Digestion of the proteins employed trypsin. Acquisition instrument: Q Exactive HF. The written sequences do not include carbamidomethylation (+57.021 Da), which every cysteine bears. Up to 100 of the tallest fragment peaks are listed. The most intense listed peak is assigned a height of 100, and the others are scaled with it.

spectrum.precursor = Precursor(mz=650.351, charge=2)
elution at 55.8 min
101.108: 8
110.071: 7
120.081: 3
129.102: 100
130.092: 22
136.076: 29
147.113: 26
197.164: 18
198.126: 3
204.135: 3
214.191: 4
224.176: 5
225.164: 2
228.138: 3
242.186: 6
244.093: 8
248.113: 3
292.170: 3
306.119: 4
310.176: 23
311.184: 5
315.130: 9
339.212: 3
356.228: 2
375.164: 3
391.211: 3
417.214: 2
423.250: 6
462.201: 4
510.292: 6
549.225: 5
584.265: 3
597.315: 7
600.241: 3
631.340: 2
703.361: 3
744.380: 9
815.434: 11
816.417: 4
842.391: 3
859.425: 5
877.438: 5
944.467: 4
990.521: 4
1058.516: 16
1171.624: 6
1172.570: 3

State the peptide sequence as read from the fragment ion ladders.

Precursor record: m/z 650.351 | charge 2+ | neutral mass 1298.687 Da.

y series, C-terminal end first, starting from the mass of water plus a proton (19.018):
y1 147.113: +128.095 = K
y2 310.176: +163.063 = Y
y4 510.292: +200.116 = a gap that fits L/I + S, or T + V (order open)
y5 597.315: +87.023 = S
y6 744.380: +147.065 = F
y7 815.434: +71.054 = A
y8 944.467: +129.033 = E
y9 1058.516: +114.049 = N
The last y ion falls 241.18 short of MH+, which corresponds to a gap that fits K + L/I (order open)

Here is the b series, read from the N-terminus and starting from a proton (1.007):
b2 242.186: +241.179 = a gap that fits K + L/I (order open)
b3 356.228: +114.042 = N
b? 877.438: +521.210 = a stretch that the mass alone does not identify
b? 990.521: +113.083 = L/I
Difference between MH+ less water and the last b ion: 291.16 = a gap that fits K + Y (order open)

Between the cleavages of b 877.438 and y 510.292, by the precursor mass: 87.03 = S

Reading, N- to C-terminus: <gap 241.179>NEAFSSLYK (unresolved stretches are given as masses). L is written for L/I.

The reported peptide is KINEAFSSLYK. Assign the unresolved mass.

KI accounts for the 241.179 gap (calc. 241.179).
The whole peptide comes to 1298.687 Da, against 1298.687 measured.

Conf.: 99%
Peak assignments: y1 at 147.113, y2 at 310.176, y4 at 510.292, y5 at 597.315, y6 at 744.380, y7 at 815.434, y8 at 944.467, y9 at 1058.516, b2 at 242.186, b3 at 356.228, b8 at 877.438, b9 at 990.521, y1-H2O at 129.102, b2-H2O at 224.176, b2-NH3 at 225.164, b8-H2O at 859.425, a1 at 101.108, a2 at 214.191, NE internal at 244.093, NEA internal at 315.130, NEAF internal at 462.201, imm. F at 120.081, imm. Y at 136.076